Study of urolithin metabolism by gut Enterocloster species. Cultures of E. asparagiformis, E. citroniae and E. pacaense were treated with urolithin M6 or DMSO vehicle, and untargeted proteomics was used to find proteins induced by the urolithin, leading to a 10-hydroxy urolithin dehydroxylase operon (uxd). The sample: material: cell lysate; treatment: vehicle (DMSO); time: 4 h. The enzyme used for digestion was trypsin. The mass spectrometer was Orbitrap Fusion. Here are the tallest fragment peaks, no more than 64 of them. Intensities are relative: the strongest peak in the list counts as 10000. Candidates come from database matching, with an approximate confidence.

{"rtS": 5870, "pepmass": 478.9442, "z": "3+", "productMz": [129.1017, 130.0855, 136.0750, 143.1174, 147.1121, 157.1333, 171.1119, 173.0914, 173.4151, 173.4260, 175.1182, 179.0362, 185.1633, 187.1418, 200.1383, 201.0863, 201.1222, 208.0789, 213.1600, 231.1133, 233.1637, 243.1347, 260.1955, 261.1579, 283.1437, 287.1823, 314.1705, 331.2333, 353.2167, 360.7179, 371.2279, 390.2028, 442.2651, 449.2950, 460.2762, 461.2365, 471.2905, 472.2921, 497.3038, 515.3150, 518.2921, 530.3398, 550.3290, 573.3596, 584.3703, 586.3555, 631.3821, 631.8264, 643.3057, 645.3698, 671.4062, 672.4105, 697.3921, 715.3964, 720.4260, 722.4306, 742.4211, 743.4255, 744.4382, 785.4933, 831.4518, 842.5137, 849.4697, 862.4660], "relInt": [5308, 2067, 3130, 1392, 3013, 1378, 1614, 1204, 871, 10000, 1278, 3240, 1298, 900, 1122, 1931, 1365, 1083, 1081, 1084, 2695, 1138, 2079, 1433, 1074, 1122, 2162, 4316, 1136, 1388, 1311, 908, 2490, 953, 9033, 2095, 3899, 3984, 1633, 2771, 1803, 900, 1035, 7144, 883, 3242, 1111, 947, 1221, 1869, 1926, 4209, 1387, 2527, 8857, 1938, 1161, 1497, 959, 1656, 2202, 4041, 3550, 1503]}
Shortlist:
- AKLTTAEFIEAIK (confident)
Modifications: none; Elemental formula: C66H111N15O20; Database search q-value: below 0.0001; Observed mass: 1433.811 Da
Identified fragments: 129.10 = y1-H2O, 130.09 = y1-NH3, 147.11 = y1, 173.09 = internal TA, 200.14 = b2, 201.09 = internal AE, 233.16 = internal FI-CO, 243.13 = internal IE, 260.20 = y2, 261.16 = internal FI, 287.18 = y5²⁺, 314.17 = internal IEA, 331.23 = y3, 360.72 = y6²⁺, 390.20 = internal EFI, 442.27 = y4-H2O, 460.28 = y4, 461.24 = internal AEFI, 497.30 = b5-H2O, 515.32 = b5, 573.36 = y5, 586.36 = b6, 697.39 = b7-H2O, 715.40 = b7, 720.43 = y6, 831.45 = y7-H2O, 849.47 = y7, 862.47 = b8